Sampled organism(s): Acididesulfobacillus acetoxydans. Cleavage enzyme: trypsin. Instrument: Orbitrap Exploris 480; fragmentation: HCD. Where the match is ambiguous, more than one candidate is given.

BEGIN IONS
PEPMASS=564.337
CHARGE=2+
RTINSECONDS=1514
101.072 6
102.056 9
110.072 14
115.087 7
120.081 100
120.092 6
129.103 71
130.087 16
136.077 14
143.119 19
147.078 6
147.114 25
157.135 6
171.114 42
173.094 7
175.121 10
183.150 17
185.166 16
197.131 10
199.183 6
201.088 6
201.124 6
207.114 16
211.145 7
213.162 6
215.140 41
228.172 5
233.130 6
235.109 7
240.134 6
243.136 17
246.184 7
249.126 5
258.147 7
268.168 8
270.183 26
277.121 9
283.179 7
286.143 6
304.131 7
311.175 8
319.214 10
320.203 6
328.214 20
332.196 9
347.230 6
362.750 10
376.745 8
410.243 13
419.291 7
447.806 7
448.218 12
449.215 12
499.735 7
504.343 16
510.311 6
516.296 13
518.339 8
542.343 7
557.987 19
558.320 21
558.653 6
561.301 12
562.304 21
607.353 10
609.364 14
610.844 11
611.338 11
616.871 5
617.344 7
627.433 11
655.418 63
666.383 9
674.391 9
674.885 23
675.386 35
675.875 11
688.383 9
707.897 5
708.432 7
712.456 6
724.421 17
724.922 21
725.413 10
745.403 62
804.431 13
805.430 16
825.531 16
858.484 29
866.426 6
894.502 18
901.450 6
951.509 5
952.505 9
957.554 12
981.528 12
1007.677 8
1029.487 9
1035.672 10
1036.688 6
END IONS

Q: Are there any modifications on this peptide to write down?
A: No.

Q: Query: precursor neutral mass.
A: Subtract 1.00728 from the m/z and multiply the result by 2: 1126.659 Da.

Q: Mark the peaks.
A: y1+ = 175.121, y4+ = 516.296, y5+ = 617.344, y6+ = 688.383, y7+ = 745.403, y8+ = 858.484, y9+ = 957.554, b2+ = 171.114, b3+ = 270.183, a2+ = 143.119, immonium F = 120.081

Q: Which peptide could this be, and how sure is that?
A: AVVLGATPFPR, secure, 99%
Probable co-eluting peptide: FSGEVYVLSK, charge 2, m/z 564.80; its peaks: y1+ = 147.114, b2+ = 235.109, y3+ = 347.230, y5+ = 609.364, y6+ = 708.432, y8+ = 894.502, y9+ = 981.528